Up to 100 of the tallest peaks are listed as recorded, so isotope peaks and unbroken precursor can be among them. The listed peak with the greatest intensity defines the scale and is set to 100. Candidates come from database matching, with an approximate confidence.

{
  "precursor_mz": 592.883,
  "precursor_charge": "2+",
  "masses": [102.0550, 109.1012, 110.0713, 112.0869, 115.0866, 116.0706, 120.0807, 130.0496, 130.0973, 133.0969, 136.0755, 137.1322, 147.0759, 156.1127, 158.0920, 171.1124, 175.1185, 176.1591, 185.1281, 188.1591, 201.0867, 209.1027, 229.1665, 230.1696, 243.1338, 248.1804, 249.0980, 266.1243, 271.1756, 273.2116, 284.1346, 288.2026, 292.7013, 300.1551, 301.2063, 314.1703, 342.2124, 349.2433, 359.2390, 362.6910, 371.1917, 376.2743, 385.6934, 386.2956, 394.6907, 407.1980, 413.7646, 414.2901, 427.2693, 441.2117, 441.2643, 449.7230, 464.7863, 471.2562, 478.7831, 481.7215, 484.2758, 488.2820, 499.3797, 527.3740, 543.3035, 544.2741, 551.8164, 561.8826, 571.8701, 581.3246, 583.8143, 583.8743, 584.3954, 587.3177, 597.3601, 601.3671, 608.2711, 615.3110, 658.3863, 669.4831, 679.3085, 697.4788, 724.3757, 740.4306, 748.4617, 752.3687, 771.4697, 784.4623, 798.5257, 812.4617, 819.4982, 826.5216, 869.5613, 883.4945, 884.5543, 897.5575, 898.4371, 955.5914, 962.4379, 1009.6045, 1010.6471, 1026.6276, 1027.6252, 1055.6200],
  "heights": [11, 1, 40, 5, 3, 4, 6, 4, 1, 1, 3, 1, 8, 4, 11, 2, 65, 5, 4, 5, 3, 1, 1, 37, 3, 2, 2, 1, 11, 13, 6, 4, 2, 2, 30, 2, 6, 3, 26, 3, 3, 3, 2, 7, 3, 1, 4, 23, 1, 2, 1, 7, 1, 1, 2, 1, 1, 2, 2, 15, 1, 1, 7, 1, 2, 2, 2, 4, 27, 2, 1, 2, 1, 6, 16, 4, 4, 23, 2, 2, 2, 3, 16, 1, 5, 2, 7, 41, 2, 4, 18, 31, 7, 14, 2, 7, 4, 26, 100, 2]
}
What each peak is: y1 175.12, y2 288.20, y3 359.24, y4 488.28, y5 601.37, y6 658.39, y7 771.47, y8 884.55, b1 301.21, b2 414.29, b3 527.37, b4 584.40, b5 697.48, b6 826.52, b7 897.56, b8 1010.65, y1-NH3 158.09, y2-NH3 271.18, y3-NH3 342.21, y4-NH3 471.26, a1 273.21, a2 386.30, a3 499.38, a5 669.48, a6 798.53, a7 869.56, precursor-H2O²⁺ 583.87, int LG 171.11, int AI 185.13, int EA 201.09, int LE 243.13, int GLE 300.16, int LEA 314.17, int GLEA 371.19, imm. E 102.06, imm. R-NH3 112.09, whole tag 230.17
Leading candidate: [TMT6plex]-ALLGLEAIR (almost certain)
Modified residues: a TMT 6/10/11-plex tag on the N-terminus
Chemical formula: C51[13C]4H98N13[15N]O14
Intensity explained: 58%
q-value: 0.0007
Source protein: Sarcosine dehydrogenase, mitochondrial (NEMVEDRAFT_v1g174872, A7SVT6)
Protein's organism: Nematostella vectensis
Precursor neutral mass: 1183.751 Da
Order taken from the database: none

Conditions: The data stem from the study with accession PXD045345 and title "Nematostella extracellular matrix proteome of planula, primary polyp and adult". organism=Nematostella vectensis. Sample conditions: material: decellularized mesoglea (extracellular matrix). The protease here was trypsin. MS/MS acquired on Q Exactive.